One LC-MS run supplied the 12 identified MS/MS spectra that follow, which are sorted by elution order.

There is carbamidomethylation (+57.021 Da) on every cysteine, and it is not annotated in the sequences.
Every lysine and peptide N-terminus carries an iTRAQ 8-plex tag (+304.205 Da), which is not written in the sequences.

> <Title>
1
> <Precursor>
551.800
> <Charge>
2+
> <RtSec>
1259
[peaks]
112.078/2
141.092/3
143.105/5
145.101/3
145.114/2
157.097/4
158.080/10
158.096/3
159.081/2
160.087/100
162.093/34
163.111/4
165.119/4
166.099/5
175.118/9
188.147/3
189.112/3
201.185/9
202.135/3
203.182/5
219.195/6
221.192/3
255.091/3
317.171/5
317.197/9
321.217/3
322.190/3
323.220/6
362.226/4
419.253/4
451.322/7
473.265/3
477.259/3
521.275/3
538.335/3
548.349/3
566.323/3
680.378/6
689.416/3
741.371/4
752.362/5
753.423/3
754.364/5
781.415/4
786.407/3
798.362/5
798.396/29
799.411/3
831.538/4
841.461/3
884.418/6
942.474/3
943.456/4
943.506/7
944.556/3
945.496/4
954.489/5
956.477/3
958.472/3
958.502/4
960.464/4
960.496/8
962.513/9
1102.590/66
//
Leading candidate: GGFNTFR
Conf.: 90%
Chemical formula: C43[13C]7H75N14[15N]O13 | Explained intensity: 22% | Cleavages seen: 6 of 6 | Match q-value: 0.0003 | Protein: Probable ATP-dependent RNA helicase DDX5 (Ddx5, Q61656) | Protein positions: 503-509
Assigned peaks: 175.118 -> y1; 322.190 -> y2; 419.253 -> b2; 538.335 -> a3; 566.323 -> b3; 680.378 -> b4; 741.371 -> y6; 753.423 -> a5; 781.415 -> b5; 1102.590 -> prec

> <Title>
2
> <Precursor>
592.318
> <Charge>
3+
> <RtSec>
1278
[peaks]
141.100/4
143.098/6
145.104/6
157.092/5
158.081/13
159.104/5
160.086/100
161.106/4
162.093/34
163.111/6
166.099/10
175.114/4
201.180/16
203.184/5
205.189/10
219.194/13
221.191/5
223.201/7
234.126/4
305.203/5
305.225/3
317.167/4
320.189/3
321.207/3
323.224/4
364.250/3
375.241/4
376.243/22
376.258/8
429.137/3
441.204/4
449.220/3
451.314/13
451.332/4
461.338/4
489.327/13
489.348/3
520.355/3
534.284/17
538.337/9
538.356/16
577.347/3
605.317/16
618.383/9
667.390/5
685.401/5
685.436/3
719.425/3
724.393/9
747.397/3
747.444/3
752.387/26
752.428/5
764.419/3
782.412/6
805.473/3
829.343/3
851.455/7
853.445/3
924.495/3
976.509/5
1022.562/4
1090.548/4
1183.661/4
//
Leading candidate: NDAFVAADSEK
Conf.: 99%
Chemical formula: C63[13C]14H123N19[15N]2O26 | Explained intensity: 21% | Cleavages seen: 8 of 10 | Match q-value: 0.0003 | Protein: Telomere-associated protein RIF1 (Rif1, Q6PR54) | Protein positions: 1881-1891
Assigned peaks: 451.314 -> y1; 534.284 -> b2; 605.317 -> b3; 667.390 -> y3; 724.393 -> a4; 752.387 -> b4; 764.419 -> y4-H2O; 782.412 -> y4; 851.455 -> b5; 853.445 -> y5; 924.495 -> y6; 976.509 -> b7-NH3; 1090.548 -> b8-H2O

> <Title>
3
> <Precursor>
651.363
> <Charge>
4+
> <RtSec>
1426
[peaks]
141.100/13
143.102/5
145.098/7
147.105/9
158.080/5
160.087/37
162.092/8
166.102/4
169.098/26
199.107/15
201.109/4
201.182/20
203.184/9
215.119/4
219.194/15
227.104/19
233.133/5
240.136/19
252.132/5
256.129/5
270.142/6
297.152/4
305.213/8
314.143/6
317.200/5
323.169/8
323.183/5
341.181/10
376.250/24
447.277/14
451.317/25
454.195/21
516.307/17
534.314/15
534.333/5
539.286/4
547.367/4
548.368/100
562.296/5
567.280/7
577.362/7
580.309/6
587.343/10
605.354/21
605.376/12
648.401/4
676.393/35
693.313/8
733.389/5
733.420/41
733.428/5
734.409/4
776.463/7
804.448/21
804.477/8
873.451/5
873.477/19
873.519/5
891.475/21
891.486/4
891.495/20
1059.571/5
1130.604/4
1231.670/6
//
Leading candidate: AASAAGASPAATPAAPESGTIPK
Conf.: 99%
Chemical formula: C99[13C]14H188N30[15N]2O37 | Explained intensity: 60% | Cleavages seen: 12 of 22 | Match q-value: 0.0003 | Protein: Alkyldihydroxyacetonephosphate synthase, peroxisomal (Agps, Q8C0I1) | Protein positions: 50-72
Assigned peaks: 141.100 -> int PA-CO; 169.098 -> int PA; 199.107 -> int TP; 227.104 -> int PE; 240.136 -> int PAA; 252.132 -> int ATP-H2O; 256.129 -> int ASP; 270.142 -> int ATP; 305.213 -> intact tag; 341.181 -> int PAAT; 376.250 -> b1; 451.317 -> y1; 516.307 -> b3-H2O; 534.314 -> b3; 548.368 -> y2; 577.362 -> a4; 587.343 -> b4-H2O; 605.354 -> b4; 648.401 -> a5; 676.393 -> b5; 733.420 -> b6; 804.448 -> b7; 873.477 -> b8-H2O; 891.486 -> b8; 1059.571 -> b10; 1130.604 -> b11; 1231.670 -> b12

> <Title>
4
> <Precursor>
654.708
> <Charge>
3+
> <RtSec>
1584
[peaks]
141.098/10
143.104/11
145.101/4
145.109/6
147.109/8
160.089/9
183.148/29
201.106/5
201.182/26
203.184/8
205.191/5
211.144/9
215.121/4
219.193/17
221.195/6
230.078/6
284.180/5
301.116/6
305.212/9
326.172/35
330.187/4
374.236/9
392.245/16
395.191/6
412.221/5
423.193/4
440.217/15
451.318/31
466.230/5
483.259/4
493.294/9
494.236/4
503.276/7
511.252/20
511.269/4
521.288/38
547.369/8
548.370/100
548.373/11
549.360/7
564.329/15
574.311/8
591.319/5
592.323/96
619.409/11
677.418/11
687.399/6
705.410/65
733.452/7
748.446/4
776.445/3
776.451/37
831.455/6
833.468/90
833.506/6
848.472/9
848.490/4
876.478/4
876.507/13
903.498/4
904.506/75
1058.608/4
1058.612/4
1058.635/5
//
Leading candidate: SEALAGAPLDNAPK
Conf.: 99%
Chemical formula: C72[13C]14H144N22[15N]2O27 | Explained intensity: 74% | Cleavages seen: 12 of 13 | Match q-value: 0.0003 | Protein: Large ribosomal subunit protein bL12m (Mrpl12, Q9DB15) | Protein positions: 46-59
Assigned peaks: 183.148 -> int PL-CO; 211.144 -> int PL; 230.078 -> int DN; 301.116 -> int DNA; 305.212 -> intact tag; 326.172 -> int PLD; 392.245 -> b1; 440.217 -> int PLDN; 451.318 -> y1; 493.294 -> a2; 503.276 -> b2-H2O; 511.252 -> int PLDNA; 521.288 -> b2; 548.370 -> y2; 564.329 -> a3; 574.311 -> b3-H2O; 592.323 -> b3; 619.409 -> y3; 677.418 -> a4; 687.399 -> b4-H2O; 705.410 -> b4; 733.452 -> y4; 748.446 -> a5; 776.445 -> b5; 831.455 -> y5-NH3; 833.468 -> b6; 848.472 -> y5; 876.507 -> a7; 904.506 -> b7; 1058.612 -> y7

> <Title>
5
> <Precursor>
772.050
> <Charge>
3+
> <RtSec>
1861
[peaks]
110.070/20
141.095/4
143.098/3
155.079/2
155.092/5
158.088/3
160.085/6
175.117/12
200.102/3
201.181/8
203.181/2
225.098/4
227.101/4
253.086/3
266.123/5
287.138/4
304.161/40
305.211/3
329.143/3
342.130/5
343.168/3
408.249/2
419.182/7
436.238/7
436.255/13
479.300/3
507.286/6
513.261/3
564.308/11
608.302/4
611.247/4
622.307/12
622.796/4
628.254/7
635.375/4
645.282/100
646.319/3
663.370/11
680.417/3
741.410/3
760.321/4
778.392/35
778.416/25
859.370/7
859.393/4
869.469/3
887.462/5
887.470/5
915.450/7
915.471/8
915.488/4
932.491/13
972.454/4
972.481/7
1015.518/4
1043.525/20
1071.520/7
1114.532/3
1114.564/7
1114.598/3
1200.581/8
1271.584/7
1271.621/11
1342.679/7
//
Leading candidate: MAGVDHQAEVIVDPEDER
Conf.: 99%
Chemical formula: C90[13C]7H156N27[15N]O35S | Explained intensity: 69% | Cleavages seen: 16 of 17 | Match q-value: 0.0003 | Protein: Bystin (Bysl, O54825) | Protein positions: 113-130
Assigned peaks: 110.070 -> imm H; 175.117 -> y1; 200.102 -> int QA; 227.101 -> int PE; 266.123 -> int HQ; 287.138 -> y2-NH3; 304.161 -> y2; 305.211 -> intact tag; 329.143 -> int QAE; 342.130 -> int DPE; 419.182 -> y3; 436.255 -> b1; 479.300 -> a2; 507.286 -> b2; 513.261 -> b7-H2O++; 564.308 -> b3; 622.307 -> b9++; 628.254 -> y5-NH3; 645.282 -> y5; 663.370 -> b4; 760.321 -> y6; 778.416 -> b5; 859.370 -> y7; 887.470 -> a6; 915.471 -> b6; 972.454 -> y8; 1043.525 -> b7; 1071.520 -> y9; 1114.564 -> b8; 1200.581 -> y10; 1271.621 -> y11; 1342.679 -> b10

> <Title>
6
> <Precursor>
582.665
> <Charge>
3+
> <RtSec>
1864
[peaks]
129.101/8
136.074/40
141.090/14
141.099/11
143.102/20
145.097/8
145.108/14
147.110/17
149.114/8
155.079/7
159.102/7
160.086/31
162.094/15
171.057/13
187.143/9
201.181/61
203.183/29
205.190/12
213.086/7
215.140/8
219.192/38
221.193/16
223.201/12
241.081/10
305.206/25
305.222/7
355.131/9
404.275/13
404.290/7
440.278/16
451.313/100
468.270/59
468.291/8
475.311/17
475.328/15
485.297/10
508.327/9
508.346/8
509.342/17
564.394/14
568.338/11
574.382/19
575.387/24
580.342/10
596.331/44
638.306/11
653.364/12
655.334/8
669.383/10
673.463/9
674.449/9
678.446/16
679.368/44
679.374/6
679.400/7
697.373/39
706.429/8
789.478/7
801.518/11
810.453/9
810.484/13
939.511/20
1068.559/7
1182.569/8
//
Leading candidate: YQTIEENIK
Conf.: 99%
Chemical formula: C64[13C]14H128N18[15N]2O24 | Explained intensity: 37% | Cleavages seen: 8 of 8 | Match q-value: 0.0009 | Protein: Integral membrane protein 2B (Itm2b, O89051) | Protein positions: 112-120
Assigned peaks: 136.074 -> imm Y; 440.278 -> a1; 451.313 -> y1; 468.270 -> b1; 564.394 -> y2; 568.338 -> a2; 596.331 -> b2; 669.383 -> a3; 678.446 -> y3; 679.374 -> b3-H2O; 697.373 -> b3; 789.478 -> y4-H2O; 810.453 -> b4; 939.511 -> b5; 1068.559 -> b6; 1182.569 -> b7

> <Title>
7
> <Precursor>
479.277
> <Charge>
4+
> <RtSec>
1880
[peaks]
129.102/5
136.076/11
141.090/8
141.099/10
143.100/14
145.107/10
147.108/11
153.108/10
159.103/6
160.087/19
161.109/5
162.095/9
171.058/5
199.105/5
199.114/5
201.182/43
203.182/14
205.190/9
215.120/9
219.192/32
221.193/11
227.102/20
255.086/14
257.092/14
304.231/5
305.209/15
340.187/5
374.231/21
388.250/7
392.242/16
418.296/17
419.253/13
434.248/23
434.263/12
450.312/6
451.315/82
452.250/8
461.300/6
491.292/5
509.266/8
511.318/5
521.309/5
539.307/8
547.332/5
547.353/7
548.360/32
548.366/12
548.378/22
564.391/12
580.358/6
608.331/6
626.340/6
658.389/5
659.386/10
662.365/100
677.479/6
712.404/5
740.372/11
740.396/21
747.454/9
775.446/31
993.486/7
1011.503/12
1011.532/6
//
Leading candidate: SFSNVGDPEIIK
Conf.: 99%
Chemical formula: C72[13C]14H140N20[15N]2O26 | Explained intensity: 23% | Cleavages seen: 8 of 11 | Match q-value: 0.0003 | Protein: Nardilysin (Nrdc, Q8BHG1) | Protein positions: 91-102
Assigned peaks: 305.209 -> intact tag; 340.187 -> int PEI; 392.242 -> b1; 451.315 -> y1; 511.318 -> a2; 521.309 -> b2-H2O; 539.307 -> b2; 564.391 -> y2; 608.331 -> b3-H2O; 626.340 -> b3; 677.479 -> y3; 740.396 -> b4; 993.486 -> b7-H2O; 1011.503 -> b7

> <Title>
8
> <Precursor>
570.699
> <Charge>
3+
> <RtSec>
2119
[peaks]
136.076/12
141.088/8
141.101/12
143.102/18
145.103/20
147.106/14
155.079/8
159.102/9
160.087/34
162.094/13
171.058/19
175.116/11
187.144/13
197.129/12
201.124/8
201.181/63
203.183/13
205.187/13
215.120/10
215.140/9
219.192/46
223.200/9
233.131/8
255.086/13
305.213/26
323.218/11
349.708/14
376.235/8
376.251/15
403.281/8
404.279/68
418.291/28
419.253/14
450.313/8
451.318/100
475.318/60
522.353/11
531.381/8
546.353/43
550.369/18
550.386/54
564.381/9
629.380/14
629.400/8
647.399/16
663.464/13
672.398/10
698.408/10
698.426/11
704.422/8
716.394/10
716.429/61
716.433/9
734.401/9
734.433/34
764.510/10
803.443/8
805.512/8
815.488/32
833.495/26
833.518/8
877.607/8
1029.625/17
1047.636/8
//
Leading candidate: VAATSVITIVK
Conf.: 99%
Chemical formula: C64[13C]14H140N18[15N]2O21 | Explained intensity: 50% | Cleavages seen: 10 of 10 | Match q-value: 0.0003 | Protein: Transcription factor MafG (Mafg, O54790) | Protein positions: 145-155
Assigned peaks: 187.144 -> int IT-CO; 197.129 -> int IT-H2O; 215.140 -> int IT; 305.213 -> intact tag; 404.279 -> b1; 451.318 -> y1; 475.318 -> b2; 546.353 -> b3; 550.386 -> y2; 629.400 -> b4-H2O; 647.399 -> b4; 663.464 -> y3; 716.429 -> b5-H2O; 734.433 -> b5; 764.510 -> y4; 815.488 -> b6-H2O; 833.495 -> b6; 877.607 -> y5; 1029.625 -> b8-H2O; 1047.636 -> b8

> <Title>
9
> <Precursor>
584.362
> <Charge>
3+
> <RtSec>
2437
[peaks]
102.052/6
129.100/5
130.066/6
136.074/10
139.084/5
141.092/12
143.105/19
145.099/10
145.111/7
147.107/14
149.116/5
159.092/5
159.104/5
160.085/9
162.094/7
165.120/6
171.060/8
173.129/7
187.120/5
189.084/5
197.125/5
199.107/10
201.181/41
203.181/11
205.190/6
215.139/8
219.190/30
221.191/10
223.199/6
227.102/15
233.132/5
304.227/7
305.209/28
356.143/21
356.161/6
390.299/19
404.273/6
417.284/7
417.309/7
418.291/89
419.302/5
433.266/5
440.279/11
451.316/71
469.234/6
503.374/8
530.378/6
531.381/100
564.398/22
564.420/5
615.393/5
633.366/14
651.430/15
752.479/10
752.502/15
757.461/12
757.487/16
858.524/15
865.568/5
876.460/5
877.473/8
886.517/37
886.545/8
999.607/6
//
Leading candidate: ILPEEITSLK
Conf.: 99%
Chemical formula: C66[13C]14H139N17[15N]2O23 | Explained intensity: 51% | Cleavages seen: 8 of 9 | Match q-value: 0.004 | Protein: Leucine-rich repeat-containing protein 40 (Lrrc40, Q9CRC8) | Protein positions: 142-151
Assigned peaks: 199.107 -> int PE-CO; 215.139 -> int IT; 227.102 -> int PE; 356.143 -> int PEE; 390.299 -> a1; 418.291 -> b1; 451.316 -> y1; 531.381 -> b2; 564.398 -> y2; 651.430 -> y3; 752.479 -> y4; 757.487 -> b4; 858.524 -> a5; 865.568 -> y5; 886.517 -> b5; 999.607 -> b6

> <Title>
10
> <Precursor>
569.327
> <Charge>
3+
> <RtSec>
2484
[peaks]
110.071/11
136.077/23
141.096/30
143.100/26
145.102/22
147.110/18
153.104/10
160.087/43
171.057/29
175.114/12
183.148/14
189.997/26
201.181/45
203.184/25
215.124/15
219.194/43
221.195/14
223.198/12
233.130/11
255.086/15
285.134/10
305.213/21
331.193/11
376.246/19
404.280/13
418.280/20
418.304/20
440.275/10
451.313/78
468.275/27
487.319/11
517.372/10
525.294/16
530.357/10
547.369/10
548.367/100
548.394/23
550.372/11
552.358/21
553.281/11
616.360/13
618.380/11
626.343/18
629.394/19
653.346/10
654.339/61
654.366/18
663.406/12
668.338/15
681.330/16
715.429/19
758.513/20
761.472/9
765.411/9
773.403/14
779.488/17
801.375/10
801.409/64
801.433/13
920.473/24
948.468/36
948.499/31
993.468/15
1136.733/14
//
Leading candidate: YGEFFPLPK
Conf.: 99%
Chemical formula: C70[13C]14H124N16[15N]2O19 | Explained intensity: 37% | Cleavages seen: 7 of 8 | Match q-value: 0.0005 | Protein: Tryptophan--tRNA ligase, mitochondrial (Wars2, Q9CYK1) | Protein positions: 200-208
Assigned peaks: 136.077 -> imm Y; 305.213 -> intact tag; 440.275 -> a1; 451.313 -> y1; 468.275 -> b1; 525.294 -> b2; 530.357 -> y2-H2O; 548.367 -> y2; 626.343 -> a3; 654.339 -> b3; 758.513 -> y4; 801.409 -> b4; 920.473 -> a5; 948.468 -> b5

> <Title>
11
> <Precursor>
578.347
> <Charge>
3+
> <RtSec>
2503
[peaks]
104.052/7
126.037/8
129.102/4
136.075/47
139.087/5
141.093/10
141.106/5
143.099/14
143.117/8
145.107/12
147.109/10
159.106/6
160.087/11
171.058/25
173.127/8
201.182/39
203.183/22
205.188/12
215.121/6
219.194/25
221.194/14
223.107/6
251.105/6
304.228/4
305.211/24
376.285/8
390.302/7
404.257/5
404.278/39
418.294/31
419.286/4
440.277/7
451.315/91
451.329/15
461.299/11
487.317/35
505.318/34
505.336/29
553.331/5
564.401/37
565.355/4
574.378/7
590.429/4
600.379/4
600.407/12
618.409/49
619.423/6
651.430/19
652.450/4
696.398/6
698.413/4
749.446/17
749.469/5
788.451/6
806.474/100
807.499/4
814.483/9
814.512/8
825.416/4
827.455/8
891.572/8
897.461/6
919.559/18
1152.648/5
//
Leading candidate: VTIMGIYSIK
Conf.: 90%
Chemical formula: C66[13C]14H137N17[15N]2O20S | Explained intensity: 54% | Cleavages seen: 9 of 9 | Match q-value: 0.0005 | Protein: DNA replication licensing factor MCM5 (Mcm5, P49718) | Protein positions: 263-272
Assigned peaks: 104.052 -> imm M; 136.075 -> imm Y; 305.211 -> intact tag; 376.285 -> a1; 404.278 -> b1; 451.315 -> y1; 487.317 -> b2-H2O; 505.336 -> b2; 564.401 -> y2; 590.429 -> a3; 600.407 -> b3-H2O; 618.409 -> b3; 651.430 -> y3; 749.446 -> b4; 788.451 -> b5-H2O; 806.474 -> b5; 814.512 -> y4; 919.559 -> b6

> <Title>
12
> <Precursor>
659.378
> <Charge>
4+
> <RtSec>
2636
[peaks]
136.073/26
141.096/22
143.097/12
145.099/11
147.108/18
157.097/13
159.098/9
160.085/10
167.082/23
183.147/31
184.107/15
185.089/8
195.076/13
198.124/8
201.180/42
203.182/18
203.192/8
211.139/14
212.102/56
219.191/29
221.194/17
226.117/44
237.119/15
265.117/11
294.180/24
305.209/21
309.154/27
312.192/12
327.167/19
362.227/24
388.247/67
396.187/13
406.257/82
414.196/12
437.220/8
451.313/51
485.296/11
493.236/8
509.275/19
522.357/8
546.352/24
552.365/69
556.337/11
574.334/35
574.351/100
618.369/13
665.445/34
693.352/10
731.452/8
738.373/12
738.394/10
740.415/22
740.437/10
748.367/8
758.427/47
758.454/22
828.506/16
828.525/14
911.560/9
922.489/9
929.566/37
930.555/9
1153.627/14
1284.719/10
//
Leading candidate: TPAPSPQTSLPNPITYLTK
Conf.: 99%
Chemical formula: C106[13C]14H196N28[15N]2O35 | Explained intensity: 58% | Cleavages seen: 9 of 18 | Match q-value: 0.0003 | Protein: NADH dehydrogenase [ubiquinone] 1 beta subcomplex subunit 10 (Ndufb10, Q9DCS9) | Protein positions: 17-35
Assigned peaks: 136.073 -> imm Y; 157.097 -> int PS-CO; 167.082 -> int PS-H2O; 184.107 -> int PN-CO; 185.089 -> int PS; 198.124 -> int PQ-CO; 212.102 -> int PN; 226.117 -> int PQ; 265.117 -> int TY; 305.209 -> intact tag; 309.154 -> int PNP; 327.167 -> int PQT; 406.257 -> b1; 414.196 -> int SPQT; 451.313 -> y1; 485.296 -> b2-H2O; 546.352 -> a3; 552.365 -> y2; 556.337 -> b3-H2O; 574.351 -> b3; 618.369 -> y8-H2O++; 665.445 -> y3; 740.415 -> b5-H2O; 758.427 -> b5; 828.506 -> y4; 911.560 -> y5-H2O; 929.566 -> y5; 1153.627 -> b9-H2O; 1284.719 -> b10

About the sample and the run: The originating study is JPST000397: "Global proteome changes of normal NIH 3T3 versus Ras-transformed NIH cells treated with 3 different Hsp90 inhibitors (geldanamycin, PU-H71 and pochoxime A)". The sample was prepared from Mus musculus. Recorded for this sample: material: cultured fibroblast cells; time: 24 h treatment; medium: DMEM with 10% fetal bovine serum; mixed in run: normal NIH-3T3 and Ras-transformed NIH-3T3 cells treated with vehicle (DMSO), geldanamycin, PU-H71 or pochoxime A. The digesting enzyme was trypsin. Measurements were performed with TripleTOF 5600 as the instrument.